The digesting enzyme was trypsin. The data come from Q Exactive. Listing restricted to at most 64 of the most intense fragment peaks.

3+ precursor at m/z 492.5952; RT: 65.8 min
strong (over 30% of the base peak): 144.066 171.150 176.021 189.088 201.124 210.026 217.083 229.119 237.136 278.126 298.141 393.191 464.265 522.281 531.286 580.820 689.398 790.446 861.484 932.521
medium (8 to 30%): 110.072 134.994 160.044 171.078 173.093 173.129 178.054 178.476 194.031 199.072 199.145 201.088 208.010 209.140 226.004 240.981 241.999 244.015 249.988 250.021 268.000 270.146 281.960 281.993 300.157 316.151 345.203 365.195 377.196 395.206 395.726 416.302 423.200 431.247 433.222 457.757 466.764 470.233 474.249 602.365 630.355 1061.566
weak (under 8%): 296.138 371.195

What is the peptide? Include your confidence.
DTVVEAATSGELRK
Probability correct: 0.99
Other possibilities: none found

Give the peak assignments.
416.302 (y_3), 602.365 (y_5), 689.398 (y_6), 345.203 (y_6++), 790.446 (y_7), 395.726 (y_7++), 861.484 (y_8), 431.247 (y_8++), 932.521 (y_9), 466.764 (y_9++), 1061.566 (y_10), 531.286 (y_10++), 580.820 (y_11++), 630.355 (y_12++), 217.083 (b_2), 316.151 (b_3), 457.757 (y_9-H2O++), 522.281 (y_10-H2O++), 199.072 (b_2-H2O), 298.141 (b_3-H2O), 189.088 (a_2), 171.150 (int. VV-CO), 173.093 (int. AT), 173.129 (int. TV-CO), 199.145 (int. VV), 201.088 (int. EA), 201.124 (int. TV), 229.119 (int. VE), 300.157 (int. VEA), 371.195 (int. VEAA)

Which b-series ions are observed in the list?
b2 and b3.

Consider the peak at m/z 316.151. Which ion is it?
You are looking at b_3 at m/z 316.151, which corresponds to the first 3 residues (DTV), charge 1+.

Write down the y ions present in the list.
y3, y5, y6, y7, y8, y9, y10, y11 and y12.

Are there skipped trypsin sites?
missed=1; after R13.